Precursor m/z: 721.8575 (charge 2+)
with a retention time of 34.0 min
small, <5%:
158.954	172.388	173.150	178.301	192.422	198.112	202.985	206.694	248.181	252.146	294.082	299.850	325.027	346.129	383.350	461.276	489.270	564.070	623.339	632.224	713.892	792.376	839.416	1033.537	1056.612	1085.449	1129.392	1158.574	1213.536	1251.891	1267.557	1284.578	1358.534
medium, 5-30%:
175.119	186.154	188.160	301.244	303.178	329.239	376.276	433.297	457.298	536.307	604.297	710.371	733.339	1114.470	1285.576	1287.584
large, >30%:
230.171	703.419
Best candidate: [TMT6plex]-VC[Carbamidomethyl]DESSC[Carbamidomethyl]K[TMT6plex] [secure, 99%]
Formula: C52[13C]8H101N13[15N]2O21S2; Theoretical neutral mass: 1441.6947 Da; Error: +4.0 ppm; Source protein: Tomoregulin-1 (Tmeff1, Q6PFE7); Position in protein: 68-75; Observed mass: 1441.700 Da; Order taken from the database: none
Fragment ions: 230.171: whole tag | 301.244: a(1) | 329.239: b(1) | 376.276: y(1) | 461.276: a(2) | 489.270: b(2) | 536.307: y(2) | 604.297: b(3) | 623.339: y(3) | 710.371: y(4) | 733.339: b(4) | 839.416: y(5) | 1114.470: y(7)

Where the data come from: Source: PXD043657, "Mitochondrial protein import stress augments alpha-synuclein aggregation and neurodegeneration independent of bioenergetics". Organism of origin: Mus musculus. Sample conditions: material: spinal cord, Triton X-100 insoluble fraction; extract: 0.5% Triton X-100 insoluble fraction. The digesting enzyme was trypsin. Run on Orbitrap Fusion Lumos.